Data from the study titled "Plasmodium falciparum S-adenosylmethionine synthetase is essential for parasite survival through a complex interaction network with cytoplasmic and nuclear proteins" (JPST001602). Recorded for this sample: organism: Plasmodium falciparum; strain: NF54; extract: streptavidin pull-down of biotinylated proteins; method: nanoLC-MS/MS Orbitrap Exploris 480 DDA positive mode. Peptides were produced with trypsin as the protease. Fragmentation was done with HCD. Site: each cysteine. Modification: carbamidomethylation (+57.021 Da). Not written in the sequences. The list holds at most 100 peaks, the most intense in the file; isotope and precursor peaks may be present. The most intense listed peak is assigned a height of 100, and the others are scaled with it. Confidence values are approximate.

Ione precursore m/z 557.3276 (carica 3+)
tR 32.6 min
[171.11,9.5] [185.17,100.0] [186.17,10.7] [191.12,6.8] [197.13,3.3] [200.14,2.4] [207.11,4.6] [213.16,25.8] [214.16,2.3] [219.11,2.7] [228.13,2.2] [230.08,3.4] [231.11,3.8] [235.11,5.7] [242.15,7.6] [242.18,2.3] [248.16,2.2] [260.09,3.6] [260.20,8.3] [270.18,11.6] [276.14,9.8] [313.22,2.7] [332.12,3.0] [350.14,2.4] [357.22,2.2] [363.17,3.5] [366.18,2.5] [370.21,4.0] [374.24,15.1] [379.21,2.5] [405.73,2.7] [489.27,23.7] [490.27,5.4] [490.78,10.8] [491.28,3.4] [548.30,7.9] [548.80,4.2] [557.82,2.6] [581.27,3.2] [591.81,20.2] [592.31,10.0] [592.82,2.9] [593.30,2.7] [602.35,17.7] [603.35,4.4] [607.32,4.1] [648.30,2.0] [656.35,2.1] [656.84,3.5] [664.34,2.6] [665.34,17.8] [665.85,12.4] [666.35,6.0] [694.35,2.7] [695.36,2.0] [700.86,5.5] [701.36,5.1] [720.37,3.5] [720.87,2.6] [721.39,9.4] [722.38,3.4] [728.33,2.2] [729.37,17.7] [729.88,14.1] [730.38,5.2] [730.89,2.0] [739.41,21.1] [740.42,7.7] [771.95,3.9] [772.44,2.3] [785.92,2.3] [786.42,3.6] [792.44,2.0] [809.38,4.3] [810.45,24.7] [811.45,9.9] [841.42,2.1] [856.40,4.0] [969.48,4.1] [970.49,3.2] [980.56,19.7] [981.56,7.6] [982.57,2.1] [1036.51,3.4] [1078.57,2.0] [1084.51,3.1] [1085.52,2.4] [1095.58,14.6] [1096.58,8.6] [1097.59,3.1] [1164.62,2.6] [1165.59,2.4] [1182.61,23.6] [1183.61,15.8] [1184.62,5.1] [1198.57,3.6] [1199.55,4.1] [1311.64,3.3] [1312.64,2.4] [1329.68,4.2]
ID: LKKLYTSPHIDINK
Probability: 0.90
Alternatives: n/a
Mods: none; Precursor mass error: +2.8 ppm; Share of listed intensity explained: 14%; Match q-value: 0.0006; Precursor neutral mass: 1668.961 Da; Residues whose order the peaks leave open: L1-P8, I12-K14
Assigned peaks: 489.27 y4 | 739.41 y6 | 602.35 y5 | 374.24 y3 | 740.42 y6 M+1 | 490.27 y4 M+1 | 603.35 y5 M+1 | 370.21 y6++ | 722.38 y6-NH3 | 357.22 y3-NH3